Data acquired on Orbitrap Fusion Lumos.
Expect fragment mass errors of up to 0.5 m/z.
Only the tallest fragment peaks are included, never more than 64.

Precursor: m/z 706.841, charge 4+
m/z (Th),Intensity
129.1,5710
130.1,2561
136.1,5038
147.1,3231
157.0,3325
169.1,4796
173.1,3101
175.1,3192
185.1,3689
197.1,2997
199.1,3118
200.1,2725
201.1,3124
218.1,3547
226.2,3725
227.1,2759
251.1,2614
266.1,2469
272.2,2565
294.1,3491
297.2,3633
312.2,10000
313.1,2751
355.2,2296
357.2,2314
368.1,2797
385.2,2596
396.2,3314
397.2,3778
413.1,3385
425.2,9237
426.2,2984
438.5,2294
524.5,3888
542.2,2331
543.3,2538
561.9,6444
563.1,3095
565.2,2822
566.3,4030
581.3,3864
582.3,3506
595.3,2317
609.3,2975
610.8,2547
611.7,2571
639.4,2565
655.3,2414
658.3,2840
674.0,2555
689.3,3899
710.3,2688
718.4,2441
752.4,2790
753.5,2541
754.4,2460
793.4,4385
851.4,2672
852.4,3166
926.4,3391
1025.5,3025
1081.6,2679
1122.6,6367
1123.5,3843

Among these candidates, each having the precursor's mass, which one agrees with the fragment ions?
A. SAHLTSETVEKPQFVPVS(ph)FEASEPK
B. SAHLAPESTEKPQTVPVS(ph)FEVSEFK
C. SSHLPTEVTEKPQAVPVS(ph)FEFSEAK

C
b and y ion matches: 3 for A, 7 for B and 19 for C.

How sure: fairly high, 90%
Fragment assignments: {"129.1": "y1-H2O", "147.1": "y1", "157.0": "b2-H2O or b3++", "175.1": "b2", "218.1": "y2", "294.1": "b3-H2O", "312.2": "b3", "425.2": "b4", "581.3": "y5", "610.8": "y10++", "710.3": "y6", "752.4": "b7", "851.4": "b8", "926.4": "y8-H3PO4", "1025.5": "y9-H3PO4", "1081.6": "b10", "1122.6": "b20++ or y10-H3PO4", "1123.5": "y9"}